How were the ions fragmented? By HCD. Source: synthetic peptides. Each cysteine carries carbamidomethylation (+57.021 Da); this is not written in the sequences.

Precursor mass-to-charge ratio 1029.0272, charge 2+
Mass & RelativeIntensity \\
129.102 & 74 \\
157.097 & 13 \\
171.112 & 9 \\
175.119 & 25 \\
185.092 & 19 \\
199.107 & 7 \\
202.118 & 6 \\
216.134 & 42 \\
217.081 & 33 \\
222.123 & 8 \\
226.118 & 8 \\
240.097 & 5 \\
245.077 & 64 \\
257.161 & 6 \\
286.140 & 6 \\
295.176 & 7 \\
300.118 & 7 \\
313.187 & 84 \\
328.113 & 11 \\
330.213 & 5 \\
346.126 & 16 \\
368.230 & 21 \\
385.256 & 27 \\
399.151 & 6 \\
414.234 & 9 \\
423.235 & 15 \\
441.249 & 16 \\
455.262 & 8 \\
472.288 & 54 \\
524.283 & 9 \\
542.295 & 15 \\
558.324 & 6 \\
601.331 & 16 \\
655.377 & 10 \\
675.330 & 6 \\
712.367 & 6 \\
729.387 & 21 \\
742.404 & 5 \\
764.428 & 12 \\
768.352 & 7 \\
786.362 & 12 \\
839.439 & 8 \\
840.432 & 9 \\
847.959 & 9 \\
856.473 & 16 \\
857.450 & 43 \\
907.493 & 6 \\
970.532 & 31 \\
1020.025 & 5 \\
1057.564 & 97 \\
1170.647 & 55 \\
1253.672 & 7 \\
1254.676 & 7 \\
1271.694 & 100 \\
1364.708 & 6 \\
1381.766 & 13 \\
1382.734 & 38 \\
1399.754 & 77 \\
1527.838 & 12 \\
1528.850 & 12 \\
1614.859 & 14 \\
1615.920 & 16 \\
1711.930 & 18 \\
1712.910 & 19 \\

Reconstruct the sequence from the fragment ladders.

Precursor: m/z 1029.0272; charge: 2+; neutral mass: 2056.040 Da.

y series, read from the C-terminus, starting from water plus a proton (19.018):
y1 175.119: +156.101 = R
y3 385.256: +210.137 = a gap that may be L/I + P (this step gives no order)
y4 472.288: +87.032 = S
y5 601.331: +129.043 = E
y6 729.387: +128.056 = Q
y7 857.450: +128.063 = Q
y8 970.532: +113.082 = L/I
y9 1057.564: +87.032 = S
y10 1170.647: +113.083 = L/I
y11 1271.694: +101.047 = T
y12 1399.754: +128.060 = Q
y13 1527.838: +128.084 = K
y15 1711.930: +184.092 = a gap that may be P + S (this step gives no order)
Gap between the last y ion and the whole peptide (MH+): 345.12 = residues left unassigned

Take a proton (1.007) as the start and read the b series from the N-terminus:
b2 245.077: +244.070 = a gap that may be D + E, or M(+15.99) + P (this step gives no order)
b3 346.126: +101.049 = T
b? 786.362: +440.236 = residues left unassigned

Result: [244.070]T[184.092]KQTLSLQQES[210.137]R, incomplete where a mass is shown. Leu and Ile weigh the same, so both are written L.

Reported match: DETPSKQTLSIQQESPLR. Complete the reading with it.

244.070 = DE (calculated 244.070)
184.092 = PS (calculated 184.085)
210.137 = PL (calculated 210.137)
Total: 2056.044 Da calculated, 2056.040 Da from the precursor.

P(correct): 0.99
Peak identities:
* 157.097 = int PS-28
* 171.112 = int TP-28
* 175.119 = y1
* 185.092 = int PS
* 199.107 = int TP
* 216.134 = int SK
* 217.081 = a2
* 245.077 = b2
* 257.161 = int KQ
* 286.140 = int TPS
* 295.176 = int PSK-18
* 313.187 = int PSK
* 328.113 = b3-18
* 346.126 = b3
* 368.230 = y3-17
* 385.256 = y3
* 414.234 = int TPSK
* 441.249 = int PSKQ
* 455.262 = y4-17
* 472.288 = y4
* 542.295 = int PSKQT
* 601.331 = y5
* 655.377 = int PSKQTL
* 712.367 = y6-17
* 729.387 = y6
* 764.428 = y13(2+)
* 768.352 = b7-18
* 786.362 = b7
* 839.439 = y7-18
* 847.959 = y15-17(2+)
* 856.473 = y15(2+)
* 857.450 = y7
* 970.532 = y8
* 1020.025 = parent-18(2+)
* 1057.564 = y9
* 1170.647 = y10
* 1254.676 = y11-17
* 1271.694 = y11
* 1382.734 = y12-17
* 1399.754 = y12
* 1527.838 = y13
* 1528.850 = y13 M+1
* 1711.930 = y15